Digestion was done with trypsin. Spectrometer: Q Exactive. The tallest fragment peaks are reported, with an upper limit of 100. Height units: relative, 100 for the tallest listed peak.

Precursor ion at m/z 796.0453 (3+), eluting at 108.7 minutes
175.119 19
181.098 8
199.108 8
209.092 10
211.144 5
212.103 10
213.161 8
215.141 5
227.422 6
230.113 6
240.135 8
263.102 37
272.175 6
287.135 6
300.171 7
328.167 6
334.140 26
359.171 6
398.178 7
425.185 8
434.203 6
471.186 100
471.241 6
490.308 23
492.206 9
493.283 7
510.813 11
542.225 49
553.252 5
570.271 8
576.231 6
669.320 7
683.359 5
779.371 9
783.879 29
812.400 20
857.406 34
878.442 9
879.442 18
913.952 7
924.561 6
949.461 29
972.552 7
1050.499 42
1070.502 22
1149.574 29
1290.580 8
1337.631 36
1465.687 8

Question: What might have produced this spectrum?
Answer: EPFDALFTQGMVTHEIYMTR (confidence 0.99)

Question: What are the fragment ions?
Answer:
mz,ion
175.119,y1
199.108,a2
209.092,b2-H2O
212.103,internal TQ-H2O
230.113,internal TQ
263.102,internal FD
287.135,internal TQG
334.140,internal FDA
434.203,internal FTQG
471.186,b4-H2O
542.225,b5-H2O
553.252,y4-NH3
570.271,y4
669.320,y11++
683.359,y5
783.879,y13++
812.400,y6
857.406,y14++
913.952,y15++
949.461,y7
1050.499,y8
1149.574,y9
1337.631,y11
1465.687,y12

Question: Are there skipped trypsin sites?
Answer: Zero.

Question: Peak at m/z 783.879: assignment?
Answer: The peak at m/z 783.879 is assigned to y13++, which represents the last 13 residues (TQGMVTHEIYMTR), charge 2+.